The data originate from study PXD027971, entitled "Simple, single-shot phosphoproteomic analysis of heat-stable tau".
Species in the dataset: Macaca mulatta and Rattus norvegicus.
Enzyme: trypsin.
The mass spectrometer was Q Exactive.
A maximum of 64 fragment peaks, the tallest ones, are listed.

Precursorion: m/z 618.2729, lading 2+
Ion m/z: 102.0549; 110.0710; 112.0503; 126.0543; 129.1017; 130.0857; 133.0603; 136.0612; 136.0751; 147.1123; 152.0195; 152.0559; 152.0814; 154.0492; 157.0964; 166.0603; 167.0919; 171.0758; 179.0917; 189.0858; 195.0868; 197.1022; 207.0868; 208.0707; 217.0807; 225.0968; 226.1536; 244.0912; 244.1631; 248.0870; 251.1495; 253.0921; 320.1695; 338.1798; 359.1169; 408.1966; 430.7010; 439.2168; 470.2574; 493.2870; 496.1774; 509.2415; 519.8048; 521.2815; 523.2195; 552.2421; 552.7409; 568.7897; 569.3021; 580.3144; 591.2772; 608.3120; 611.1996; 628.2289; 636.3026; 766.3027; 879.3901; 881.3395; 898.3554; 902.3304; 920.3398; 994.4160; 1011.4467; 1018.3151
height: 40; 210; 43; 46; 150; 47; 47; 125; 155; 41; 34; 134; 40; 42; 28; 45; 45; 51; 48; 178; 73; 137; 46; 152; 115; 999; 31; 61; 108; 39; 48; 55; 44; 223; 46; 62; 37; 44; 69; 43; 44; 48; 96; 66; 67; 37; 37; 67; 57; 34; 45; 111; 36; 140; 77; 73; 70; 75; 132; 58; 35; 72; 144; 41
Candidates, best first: {"SHLGNVHDQDN": 0.99}
Monoisotopic mass: 1234.5327 Da; Precursor mass error: -1.2 ppm; Matched intensity: 53%; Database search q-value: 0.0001; Residues whose order the peaks leave open: S1-H2, G4-N5, H7-D8
Interpreted peaks: 110.0710 [imm(H)], 133.0603 [y(1)], 197.1022 [a(2)], 207.0868 [b(2)-H2O], 225.0968 [b(2)], 244.0912 [DQ internal], 248.0870 [y(2)], 251.1495 [HL internal], 253.0921 [HD internal], 320.1695 [b(3)-H2O], 338.1798 [b(3)], 359.1169 [y(3)-NH3], 408.1966 [GNVH internal], 430.7010 [b(8)++], 496.1774 [HDQD internal], 509.2415 [b(5)], 552.2421 [b(10)++], 552.7409 [b(10)++ isotope], 580.3144 [a(6)], 591.2772 [b(6)-NH3], 608.3120 [b(6)], 611.1996 [y(5)-NH3], 628.2289 [y(5)], 881.3395 [y(8)-NH3], 898.3554 [y(8)], 994.4160 [y(9)-NH3], 1011.4467 [y(9)]